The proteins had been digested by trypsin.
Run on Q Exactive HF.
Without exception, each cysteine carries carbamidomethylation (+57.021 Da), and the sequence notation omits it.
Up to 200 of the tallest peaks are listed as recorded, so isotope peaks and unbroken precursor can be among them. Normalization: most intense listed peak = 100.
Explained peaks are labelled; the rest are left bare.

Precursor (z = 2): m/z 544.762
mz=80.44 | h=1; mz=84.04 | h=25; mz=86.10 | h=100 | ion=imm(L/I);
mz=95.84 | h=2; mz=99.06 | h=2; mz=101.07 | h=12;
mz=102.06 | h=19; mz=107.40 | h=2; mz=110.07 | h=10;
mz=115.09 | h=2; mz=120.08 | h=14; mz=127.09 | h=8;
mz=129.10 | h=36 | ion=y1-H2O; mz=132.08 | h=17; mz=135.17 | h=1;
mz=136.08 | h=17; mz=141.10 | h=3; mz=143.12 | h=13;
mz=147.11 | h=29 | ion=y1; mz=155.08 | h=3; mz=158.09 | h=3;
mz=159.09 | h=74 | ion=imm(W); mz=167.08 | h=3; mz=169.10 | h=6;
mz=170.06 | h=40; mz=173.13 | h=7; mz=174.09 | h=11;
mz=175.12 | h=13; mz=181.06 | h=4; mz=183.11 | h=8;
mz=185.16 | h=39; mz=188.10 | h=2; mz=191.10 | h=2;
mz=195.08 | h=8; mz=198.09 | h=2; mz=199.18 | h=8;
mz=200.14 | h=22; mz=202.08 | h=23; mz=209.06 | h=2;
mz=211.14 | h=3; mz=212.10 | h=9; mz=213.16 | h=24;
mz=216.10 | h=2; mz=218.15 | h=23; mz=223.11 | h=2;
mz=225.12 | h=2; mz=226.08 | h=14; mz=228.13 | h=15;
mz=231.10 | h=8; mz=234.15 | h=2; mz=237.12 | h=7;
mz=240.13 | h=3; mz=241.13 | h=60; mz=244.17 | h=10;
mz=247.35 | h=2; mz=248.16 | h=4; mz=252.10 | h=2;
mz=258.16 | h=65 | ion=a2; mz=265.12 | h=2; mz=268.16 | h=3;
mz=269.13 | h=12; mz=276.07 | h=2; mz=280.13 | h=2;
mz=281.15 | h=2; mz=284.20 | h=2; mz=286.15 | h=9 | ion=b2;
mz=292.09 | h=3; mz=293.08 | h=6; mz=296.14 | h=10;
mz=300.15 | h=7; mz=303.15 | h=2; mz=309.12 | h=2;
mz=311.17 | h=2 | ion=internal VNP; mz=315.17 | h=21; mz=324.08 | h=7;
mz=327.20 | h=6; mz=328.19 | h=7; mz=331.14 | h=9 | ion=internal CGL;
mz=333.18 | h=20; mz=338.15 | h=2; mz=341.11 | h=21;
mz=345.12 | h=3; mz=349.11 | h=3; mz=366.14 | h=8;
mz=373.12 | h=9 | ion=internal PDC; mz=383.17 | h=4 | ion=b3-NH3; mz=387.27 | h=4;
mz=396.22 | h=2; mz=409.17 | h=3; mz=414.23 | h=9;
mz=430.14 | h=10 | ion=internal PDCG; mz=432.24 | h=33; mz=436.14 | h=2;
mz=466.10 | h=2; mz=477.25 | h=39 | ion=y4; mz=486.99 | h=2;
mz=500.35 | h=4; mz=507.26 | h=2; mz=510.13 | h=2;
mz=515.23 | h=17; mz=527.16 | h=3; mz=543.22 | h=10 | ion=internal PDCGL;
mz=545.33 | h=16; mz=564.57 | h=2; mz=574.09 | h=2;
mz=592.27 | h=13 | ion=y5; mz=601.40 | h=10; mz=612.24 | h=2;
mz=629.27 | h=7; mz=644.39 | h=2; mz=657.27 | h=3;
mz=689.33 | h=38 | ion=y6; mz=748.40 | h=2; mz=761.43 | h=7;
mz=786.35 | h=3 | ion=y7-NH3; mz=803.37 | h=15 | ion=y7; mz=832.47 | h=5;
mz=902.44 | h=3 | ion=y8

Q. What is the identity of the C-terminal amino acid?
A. It is lysine (K).

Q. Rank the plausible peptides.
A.
1. WVNPDCGLK, probability 99%

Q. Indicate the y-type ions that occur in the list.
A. y1, y4, y5, y6, y7 and y8.

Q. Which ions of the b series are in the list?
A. b2.

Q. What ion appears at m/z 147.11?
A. That peak, m/z 147.11, is y1: the last residue (K), charge 1+.

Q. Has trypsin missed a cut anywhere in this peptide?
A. There are none.